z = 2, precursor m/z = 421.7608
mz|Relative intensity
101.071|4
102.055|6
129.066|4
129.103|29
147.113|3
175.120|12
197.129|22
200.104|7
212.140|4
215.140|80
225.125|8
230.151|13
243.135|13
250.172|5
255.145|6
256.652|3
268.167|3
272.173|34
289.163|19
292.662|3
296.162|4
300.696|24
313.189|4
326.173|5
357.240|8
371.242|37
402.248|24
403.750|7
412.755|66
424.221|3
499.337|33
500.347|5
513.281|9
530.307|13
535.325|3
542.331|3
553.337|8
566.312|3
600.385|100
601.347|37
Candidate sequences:
1. EITKVPR [0.99]
Elemental formula: C37H67N11O11
Calculated monoisotopic mass: 841.5022 Da
Error: +5.8 ppm
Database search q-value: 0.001
Protein match: Chemotaxis protein CheW (cheW-2, Q72AT6)
Residues: 40-46
Measured neutral mass: 841.507 Da
Peptide ends: one end was not made by the enzyme
Annotation: 102.06 a1, 175.12 y1, 197.13 int(VP), 212.14 int(TK-18), 215.14 a2, 225.13 b2-18, 230.15 int(TK), 243.14 b2, 250.17 y4^2, 255.15 y2-17, 272.17 y2, 300.70 y5^2, 326.17 b3-18, 357.24 y6^2, 371.24 y3, 412.76 parent-18^2, 499.34 y4, 553.34 b5-18, 600.39 y5

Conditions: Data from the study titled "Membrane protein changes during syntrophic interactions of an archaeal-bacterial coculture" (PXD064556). The study covers Nitratidesulfovibrio vulgaris str. Hildenborough and Methanococcus maripaludis S2. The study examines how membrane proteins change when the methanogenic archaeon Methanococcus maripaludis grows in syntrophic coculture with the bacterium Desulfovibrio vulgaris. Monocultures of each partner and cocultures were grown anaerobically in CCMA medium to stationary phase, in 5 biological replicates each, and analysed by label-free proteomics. Sample conditions: material: whole cells; medium: CCMA medium, anaerobic, 37 °C; time: stationary phase. The proteins were cleaved with trypsin. Acquisition: HCD on Orbitrap Exploris 480.